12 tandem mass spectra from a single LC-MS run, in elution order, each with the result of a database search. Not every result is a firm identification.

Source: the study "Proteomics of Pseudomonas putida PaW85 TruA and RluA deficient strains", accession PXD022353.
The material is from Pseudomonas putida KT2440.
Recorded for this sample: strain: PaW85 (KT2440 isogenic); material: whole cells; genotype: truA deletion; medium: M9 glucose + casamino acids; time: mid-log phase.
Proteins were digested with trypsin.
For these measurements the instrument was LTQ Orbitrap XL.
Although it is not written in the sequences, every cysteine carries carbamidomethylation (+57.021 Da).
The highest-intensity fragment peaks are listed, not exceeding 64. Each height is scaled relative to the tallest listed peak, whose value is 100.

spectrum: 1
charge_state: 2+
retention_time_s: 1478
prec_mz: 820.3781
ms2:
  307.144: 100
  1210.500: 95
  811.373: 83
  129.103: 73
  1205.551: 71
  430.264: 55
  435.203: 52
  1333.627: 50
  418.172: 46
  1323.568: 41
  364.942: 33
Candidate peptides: {"STKLHAHDEAN(+0.98)QCK": "strong"}
PTMs: deamidation on N11
Formula: C66H106N22O25S
Protein match: Small ribosomal subunit protein uS17 (rpsQ, Q88QM6)
Protein's organism: Pseudomonas putida
Measured neutral mass: 1638.742 Da
Order taken from the database: S1-K3, H5-N11, C13-K14
Fragment matches: {"y1-H2O": 129.103, "y2": 307.144, "y3-NH3": 418.172, "b4": 430.264, "y3": 435.203, "precursor-H2O²⁺": 811.373, "b11": 1205.551, "y10": 1210.500, "y11": 1323.568, "b12": 1333.627}

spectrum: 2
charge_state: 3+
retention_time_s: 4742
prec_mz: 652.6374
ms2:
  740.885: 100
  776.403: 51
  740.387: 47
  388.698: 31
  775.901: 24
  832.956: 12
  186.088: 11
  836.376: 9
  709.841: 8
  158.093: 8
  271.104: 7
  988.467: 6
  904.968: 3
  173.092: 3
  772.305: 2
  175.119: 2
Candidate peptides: {"NAVDHGIEMPDEREGTGK via the M+1 peak": "weak", "NAVDHGIEMPDEREASGK via the M+1 peak": "weak"}
Measured neutral mass: 1954.890 Da (M+1 peak)
Fragment matches (best match): {"a2": 158.093, "y4-NH3²⁺": 173.092, "b2": 186.088, "y7²⁺": 388.698, "y13²⁺": 709.841, "y7": 776.403, "b8": 836.376, "y9": 988.467}

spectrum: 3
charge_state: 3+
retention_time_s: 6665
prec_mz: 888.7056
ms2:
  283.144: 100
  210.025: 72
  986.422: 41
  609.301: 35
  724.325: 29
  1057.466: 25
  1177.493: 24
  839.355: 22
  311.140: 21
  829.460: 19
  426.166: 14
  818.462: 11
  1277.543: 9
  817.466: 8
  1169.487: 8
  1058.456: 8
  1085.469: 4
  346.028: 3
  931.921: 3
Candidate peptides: {"YFDSSSDGKNGQTGYAFDN(+0.98)NGGYAK": "weak", "YFDSSSDGKNGQTGYAFDNN(+0.98)GGYAK": "weak"}
Protein match: Outer-membrane porin E (oprE, Q88R99)
Protein's organism: Pseudomonas putida
Measured neutral mass: 2663.095 Da
Fragment matches (best match): {"a2": 283.144, "b2": 311.140, "b3": 426.166, "y6": 609.301, "y7": 724.325, "y8": 839.355, "y18²⁺": 931.921, "y9": 986.422, "y10": 1057.466, "y23²⁺": 1177.493, "y12": 1277.543}

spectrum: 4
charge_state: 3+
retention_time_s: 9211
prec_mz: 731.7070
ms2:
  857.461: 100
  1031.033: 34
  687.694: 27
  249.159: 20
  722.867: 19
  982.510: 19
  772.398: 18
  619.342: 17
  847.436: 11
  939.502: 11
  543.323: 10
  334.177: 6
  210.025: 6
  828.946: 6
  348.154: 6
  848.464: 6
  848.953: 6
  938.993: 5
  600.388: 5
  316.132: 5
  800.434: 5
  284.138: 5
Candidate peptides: {"MPSYPWLVENKLDGKDTAK via the M+1 peak": "strong"}
PTMs: none
Formula: C99H154N24O30S
Protein match: Cytochrome c oxidase subunit, cbb3-type (ccoO-II, Q88F43)
Protein's organism: Pseudomonas putida
Measured neutral mass: 2192.099 Da (M+1 peak)
Order taken from the database: P5-D13, G14-K19
Fragment matches: {"PW internal": 284.138, "b3": 316.132, "PSY internal": 348.154, "y6": 619.342, "y18³⁺": 687.694, "y14-NH3²⁺": 800.434, "y15-H2O²⁺": 848.464, "y15-NH3²⁺": 848.953, "y15²⁺": 857.461, "y16²⁺": 938.993, "y16²⁺ M+1": 939.502, "y17²⁺": 982.510, "y18²⁺": 1031.033}

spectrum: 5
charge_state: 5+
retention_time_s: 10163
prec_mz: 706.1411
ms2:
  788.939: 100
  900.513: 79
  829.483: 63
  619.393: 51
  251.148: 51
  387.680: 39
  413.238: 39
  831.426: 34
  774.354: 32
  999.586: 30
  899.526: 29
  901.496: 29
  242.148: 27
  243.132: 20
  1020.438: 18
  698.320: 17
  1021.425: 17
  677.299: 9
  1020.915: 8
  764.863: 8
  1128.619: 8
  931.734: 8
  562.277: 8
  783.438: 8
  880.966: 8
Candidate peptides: {"HLILAAIEEFPHIPVCM(+15.99)HQDHGTSPDVCQR via the M+3 peak": "weak"}
Measured neutral mass: 3525.669 Da (M+3 peak)
Fragment matches: {"b2": 251.148, "y6²⁺": 387.680, "y4": 562.277, "b6": 619.393, "y5": 677.299, "y6": 774.354, "y17²⁺": 1020.438}

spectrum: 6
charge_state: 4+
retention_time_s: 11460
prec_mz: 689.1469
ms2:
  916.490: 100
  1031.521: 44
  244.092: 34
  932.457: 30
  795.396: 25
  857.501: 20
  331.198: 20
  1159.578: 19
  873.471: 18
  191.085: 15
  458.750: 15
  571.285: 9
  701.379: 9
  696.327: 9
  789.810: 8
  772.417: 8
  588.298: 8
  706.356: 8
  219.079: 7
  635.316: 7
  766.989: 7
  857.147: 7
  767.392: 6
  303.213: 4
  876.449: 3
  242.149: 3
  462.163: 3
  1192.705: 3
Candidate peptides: {"AIDAVRPIGSLVKPSVYLTALEQPSK via the M+1 peak": "weak"}
Measured neutral mass: 2752.558 Da (M+1 peak)
Fragment matches: {"y3": 331.198, "y5": 588.298, "y6": 701.379, "y7": 772.417, "y8": 873.471, "b12": 1192.705}

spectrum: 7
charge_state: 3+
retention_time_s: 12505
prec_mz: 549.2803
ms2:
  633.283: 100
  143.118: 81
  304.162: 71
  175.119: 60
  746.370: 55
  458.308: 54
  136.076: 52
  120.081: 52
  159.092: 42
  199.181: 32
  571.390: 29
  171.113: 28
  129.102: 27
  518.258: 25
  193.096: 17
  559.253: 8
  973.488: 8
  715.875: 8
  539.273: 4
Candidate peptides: {"AVADMALNLLDVDER via the M+1 peak": "very strong"}
PTMs: none
Formula: C69H117N19O25S
Protein match: Holliday junction branch migration complex subunit RuvB (ruvB, Q88NJ0)
Protein's organism: Pseudomonas putida
Measured neutral mass: 1644.819 Da (M+1 peak)
Order taken from the database: A1-V2, A3-A6, N8-L9, V12-D13
Fragment matches: {"a2": 143.118, "b2": 171.113, "y1": 175.119, "y2": 304.162, "y4": 518.258, "b6": 559.253, "y5": 633.283, "y6": 746.370, "y8": 973.488}

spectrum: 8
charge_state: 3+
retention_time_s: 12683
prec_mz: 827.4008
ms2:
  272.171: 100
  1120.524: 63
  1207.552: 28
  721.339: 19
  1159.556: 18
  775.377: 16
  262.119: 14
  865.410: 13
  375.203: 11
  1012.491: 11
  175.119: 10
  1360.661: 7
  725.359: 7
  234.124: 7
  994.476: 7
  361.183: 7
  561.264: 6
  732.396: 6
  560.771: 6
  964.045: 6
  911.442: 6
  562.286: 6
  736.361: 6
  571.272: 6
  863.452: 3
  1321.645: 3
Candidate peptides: {"REPNLDWTFLSPSAEFVEGER via the M+1 peak": "very strong"}
PTMs: none
Formula: C111H163N29O36
Protein match: NAD-binding protein (PP_1392, Q88N24)
Protein's organism: Pseudomonas putida
Measured neutral mass: 2479.181 Da (M+1 peak)
Order taken from the database: R1-D6, P12-A14, F16-E18, G19-E20
Fragment matches: {"y1": 175.119, "y3": 361.183, "y10²⁺": 560.771, "b9-H2O²⁺": 571.272, "b6": 725.359, "y6": 736.361, "y7": 865.410, "b7": 911.442, "b8-H2O": 994.476, "b8": 1012.491, "y10": 1120.524, "b9": 1159.556, "y11": 1207.552}

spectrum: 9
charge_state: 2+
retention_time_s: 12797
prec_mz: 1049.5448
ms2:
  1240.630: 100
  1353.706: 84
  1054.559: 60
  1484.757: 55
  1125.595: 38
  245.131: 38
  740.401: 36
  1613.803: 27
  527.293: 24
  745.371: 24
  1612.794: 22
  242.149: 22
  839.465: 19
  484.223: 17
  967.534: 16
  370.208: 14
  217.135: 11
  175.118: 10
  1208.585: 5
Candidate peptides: {"LMLQQMIDASQVNVN(-17.03)GVVR": "very weak", "IMLQQMIDASQVNVN(-17.03)GVVR": "very weak"}
Measured neutral mass: 2097.075 Da
Fragment matches (best match): {"y1": 175.118, "a2": 217.135, "LQ internal": 242.149, "b2": 245.131, "LQQ internal": 370.208, "y5": 527.293, "y7": 740.401, "b6": 745.371, "y8": 839.465, "y9": 967.534, "y10": 1054.559, "y11": 1125.595, "y12": 1240.630, "y13": 1353.706, "y14": 1484.757, "y15": 1612.794, "y15 M+1": 1613.803}

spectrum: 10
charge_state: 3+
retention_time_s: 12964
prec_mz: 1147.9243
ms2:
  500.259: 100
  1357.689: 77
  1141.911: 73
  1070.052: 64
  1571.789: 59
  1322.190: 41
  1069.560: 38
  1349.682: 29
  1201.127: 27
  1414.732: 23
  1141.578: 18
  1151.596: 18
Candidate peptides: {"GLEGEQLAELVALRDTGCVAFGNGLKEIPNNR via the M+1 peak": "weak"}
Measured neutral mass: 3440.751 Da (M+1 peak)
Fragment matches: {"y4": 500.259, "precursor-H2O³⁺": 1141.578, "precursor-NH3³⁺": 1141.911, "y21²⁺": 1151.596, "y22²⁺": 1201.127, "y24²⁺": 1322.190, "b27²⁺": 1414.732}

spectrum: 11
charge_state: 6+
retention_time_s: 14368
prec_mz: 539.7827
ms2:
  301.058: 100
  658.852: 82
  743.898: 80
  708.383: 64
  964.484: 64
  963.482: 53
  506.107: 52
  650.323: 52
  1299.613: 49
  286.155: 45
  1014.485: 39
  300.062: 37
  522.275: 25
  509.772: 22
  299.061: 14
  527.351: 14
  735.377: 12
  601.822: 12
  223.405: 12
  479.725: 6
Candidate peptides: {"VWDQSGRELIDFAGGIAVNALGHCHPALVK via the M+3 peak": "strong"}
PTMs: only the fixed ones
Formula: C144H224N42O41S
Protein match: Acetylornithine aminotransferase (argD, P59319)
Protein's organism: Pseudomonas putida
Measured neutral mass: 3232.653 Da (M+3 peak)
Order taken from the database: V1-W2, D3-E8, L9-D11, F12-I16, A20-L21, G22-H25, P26-K30
Fragment matches: {"b2": 286.155, "b8²⁺": 479.725, "y9²⁺": 509.772, "y5": 527.351, "y11²⁺": 601.822, "b11²⁺": 650.323, "y12²⁺": 658.852, "y13²⁺": 708.383, "y14-NH3²⁺": 735.377, "y14²⁺": 743.898, "b11": 1299.613}

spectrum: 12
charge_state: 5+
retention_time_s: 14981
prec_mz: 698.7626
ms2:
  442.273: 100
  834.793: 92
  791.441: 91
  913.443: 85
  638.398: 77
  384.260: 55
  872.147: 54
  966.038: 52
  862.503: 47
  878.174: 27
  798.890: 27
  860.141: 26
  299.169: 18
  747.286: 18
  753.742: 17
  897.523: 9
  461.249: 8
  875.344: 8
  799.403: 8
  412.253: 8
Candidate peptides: {"ACHGSYAQLELEAQHAALAFLRDQGLPVPAVR via the M+1 peak": "strong"}
PTMs: only the fixed ones
Formula: C154H242N46O45S
Protein match: Class 3 aminotransferase (PP_4154, Q88FE3)
Protein's organism: Pseudomonas putida
Measured neutral mass: 3488.777 Da (M+1 peak)
Order taken from the database: A1-A7, L9-E10, E12-Q14, A16-G25, P27-V28, P29-R32
Fragment matches: {"QGL internal": 299.169, "y4": 442.273, "y6": 638.398, "b7": 747.286, "y21³⁺": 753.742, "y22³⁺": 791.441, "y24³⁺": 872.147, "b8": 875.344, "y17²⁺": 897.523, "b25³⁺": 913.443, "y18²⁺": 966.038}